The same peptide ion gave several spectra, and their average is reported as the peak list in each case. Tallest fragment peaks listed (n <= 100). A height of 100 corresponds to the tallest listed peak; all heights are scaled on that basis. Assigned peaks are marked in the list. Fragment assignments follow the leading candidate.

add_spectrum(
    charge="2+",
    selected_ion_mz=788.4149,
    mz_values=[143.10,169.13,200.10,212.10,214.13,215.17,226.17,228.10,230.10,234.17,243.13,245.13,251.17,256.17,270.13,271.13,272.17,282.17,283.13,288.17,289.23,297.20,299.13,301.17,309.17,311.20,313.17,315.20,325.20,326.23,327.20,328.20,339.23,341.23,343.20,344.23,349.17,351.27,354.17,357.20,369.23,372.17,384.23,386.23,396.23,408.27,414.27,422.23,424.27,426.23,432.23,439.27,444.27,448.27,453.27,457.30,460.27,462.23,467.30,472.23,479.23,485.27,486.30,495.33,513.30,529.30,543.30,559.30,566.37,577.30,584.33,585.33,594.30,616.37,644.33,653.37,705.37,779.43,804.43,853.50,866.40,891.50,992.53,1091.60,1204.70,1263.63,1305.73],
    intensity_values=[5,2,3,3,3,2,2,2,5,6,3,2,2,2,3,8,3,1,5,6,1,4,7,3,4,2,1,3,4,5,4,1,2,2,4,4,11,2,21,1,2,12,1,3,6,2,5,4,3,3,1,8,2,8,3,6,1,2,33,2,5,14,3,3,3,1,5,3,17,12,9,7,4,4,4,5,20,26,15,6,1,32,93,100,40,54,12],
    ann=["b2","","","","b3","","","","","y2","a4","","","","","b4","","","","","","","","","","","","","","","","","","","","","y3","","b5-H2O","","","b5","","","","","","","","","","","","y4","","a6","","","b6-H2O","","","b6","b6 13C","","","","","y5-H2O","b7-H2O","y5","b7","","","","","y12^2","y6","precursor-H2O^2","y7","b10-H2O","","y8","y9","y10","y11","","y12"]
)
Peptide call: AAAGTIVTSVQEVDSK
Conf.: confident
Modified residues: none
Chemical formula: C66H114N18O26
Theoretical neutral mass: 1574.8152 Da
Matched intensity: 69%
Order not shown by the fragments: S15-K16

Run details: Species: Rattus norvegicus. Precursor fragmentation: CID. MS2 resolution: low (0.5 m/z tolerance).